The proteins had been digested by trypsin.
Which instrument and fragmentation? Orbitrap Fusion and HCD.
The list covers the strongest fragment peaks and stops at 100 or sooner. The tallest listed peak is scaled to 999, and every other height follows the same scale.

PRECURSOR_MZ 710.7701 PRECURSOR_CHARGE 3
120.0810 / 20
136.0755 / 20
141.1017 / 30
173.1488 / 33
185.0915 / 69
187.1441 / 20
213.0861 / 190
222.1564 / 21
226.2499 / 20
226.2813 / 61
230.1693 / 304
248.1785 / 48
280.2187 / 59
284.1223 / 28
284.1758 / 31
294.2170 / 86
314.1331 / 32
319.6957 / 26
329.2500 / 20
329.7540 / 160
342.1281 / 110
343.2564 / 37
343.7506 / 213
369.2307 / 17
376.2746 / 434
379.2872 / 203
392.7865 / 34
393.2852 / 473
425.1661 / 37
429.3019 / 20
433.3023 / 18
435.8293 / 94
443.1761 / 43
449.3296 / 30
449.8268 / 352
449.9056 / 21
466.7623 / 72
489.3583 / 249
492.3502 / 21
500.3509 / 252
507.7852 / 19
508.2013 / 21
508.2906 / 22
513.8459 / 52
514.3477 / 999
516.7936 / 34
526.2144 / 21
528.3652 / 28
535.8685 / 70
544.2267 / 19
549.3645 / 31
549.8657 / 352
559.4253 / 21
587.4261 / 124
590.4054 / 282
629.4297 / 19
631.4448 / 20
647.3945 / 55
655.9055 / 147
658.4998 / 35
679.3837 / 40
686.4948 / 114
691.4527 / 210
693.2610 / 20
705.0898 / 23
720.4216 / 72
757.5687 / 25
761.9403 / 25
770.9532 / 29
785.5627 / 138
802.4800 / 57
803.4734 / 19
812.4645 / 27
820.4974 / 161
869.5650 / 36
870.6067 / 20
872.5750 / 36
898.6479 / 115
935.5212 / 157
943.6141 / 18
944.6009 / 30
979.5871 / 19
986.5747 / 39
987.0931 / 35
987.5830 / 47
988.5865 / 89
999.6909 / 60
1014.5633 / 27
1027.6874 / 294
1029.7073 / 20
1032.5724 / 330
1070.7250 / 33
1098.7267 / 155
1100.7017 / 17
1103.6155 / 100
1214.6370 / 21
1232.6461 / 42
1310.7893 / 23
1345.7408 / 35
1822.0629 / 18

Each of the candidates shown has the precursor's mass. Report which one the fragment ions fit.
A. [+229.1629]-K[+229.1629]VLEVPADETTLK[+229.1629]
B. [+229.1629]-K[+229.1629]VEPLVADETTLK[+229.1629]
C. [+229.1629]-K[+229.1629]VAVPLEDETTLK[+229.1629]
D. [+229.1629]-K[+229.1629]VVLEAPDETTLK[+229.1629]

The answer is D. Matches among the b and y ions: 17 for A, 14 for B, 14 for C and 26 for D.

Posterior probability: 99%
Peak assignments:
m/z 185.0915: PD-CO internal
m/z 213.0861: PD internal
m/z 230.1693: cleaved tag
m/z 284.1223: APD internal
m/z 294.2170: b1²⁺
m/z 342.1281: PDE internal
m/z 343.7506: b2²⁺
m/z 376.2746: y1
m/z 393.2852: b3²⁺
m/z 443.1761: PDET internal
m/z 449.8268: b4²⁺
m/z 489.3583: y2
m/z 507.7852: y7-H2O²⁺
m/z 508.2906: y7-H2O²⁺ isotope
m/z 514.3477: b5²⁺
m/z 516.7936: y7²⁺
m/z 544.2267: PDETT internal
m/z 549.8657: b6²⁺
m/z 587.4261: b1
m/z 590.4054: y3
m/z 647.3945: b8-NH3²⁺
m/z 655.9055: b8²⁺
m/z 658.4998: a2
m/z 686.4948: b2
m/z 691.4527: y4
m/z 705.0898: p-NH3³⁺
m/z 720.4216: b9²⁺
m/z 757.5687: a3
m/z 761.9403: b10-H2O²⁺
m/z 770.9532: b10²⁺
m/z 785.5627: b3
m/z 802.4800: y5-H2O
m/z 803.4734: y5-NH3
m/z 812.4645: b11-H2O²⁺
m/z 820.4974: y5
m/z 898.6479: b4
m/z 935.5212: y6
m/z 999.6909: a5
m/z 1014.5633: y7-H2O
m/z 1027.6874: b5
m/z 1032.5724: y7
m/z 1070.7250: a6
m/z 1098.7267: b6
m/z 1103.6155: y8
m/z 1214.6370: y9-H2O
m/z 1232.6461: y9
m/z 1345.7408: y10